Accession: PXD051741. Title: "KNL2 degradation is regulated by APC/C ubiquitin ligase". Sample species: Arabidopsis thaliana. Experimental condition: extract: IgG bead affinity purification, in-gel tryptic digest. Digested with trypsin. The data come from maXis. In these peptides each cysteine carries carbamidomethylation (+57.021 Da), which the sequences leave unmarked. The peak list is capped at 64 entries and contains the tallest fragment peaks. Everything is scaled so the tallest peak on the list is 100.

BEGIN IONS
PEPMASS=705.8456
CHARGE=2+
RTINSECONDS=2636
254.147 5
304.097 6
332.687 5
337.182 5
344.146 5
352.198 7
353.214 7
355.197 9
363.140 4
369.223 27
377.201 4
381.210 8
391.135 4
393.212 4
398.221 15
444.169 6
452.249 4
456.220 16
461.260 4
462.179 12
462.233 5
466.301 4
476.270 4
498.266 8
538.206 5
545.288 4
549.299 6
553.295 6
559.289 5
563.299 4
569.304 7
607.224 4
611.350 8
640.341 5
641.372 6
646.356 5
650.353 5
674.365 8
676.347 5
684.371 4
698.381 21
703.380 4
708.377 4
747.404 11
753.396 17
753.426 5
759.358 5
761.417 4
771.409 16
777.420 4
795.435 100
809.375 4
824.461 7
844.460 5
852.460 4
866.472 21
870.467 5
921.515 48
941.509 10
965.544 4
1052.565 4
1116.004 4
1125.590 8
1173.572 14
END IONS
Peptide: MDGWPALAIHGDK 0.99
Monoisotopic mass: 1409.6762 Da; Explained intensity: 16%; Bond coverage: 7 of 12; Measured neutral mass: 1409.677 Da
Marked peaks: y4 = 456.22 | y5 = 569.30 | y6 = 640.34 | y7 = 753.43 | y8 = 824.46 | y9 = 921.52 | y9²⁺ = 461.26 | b3 = 304.10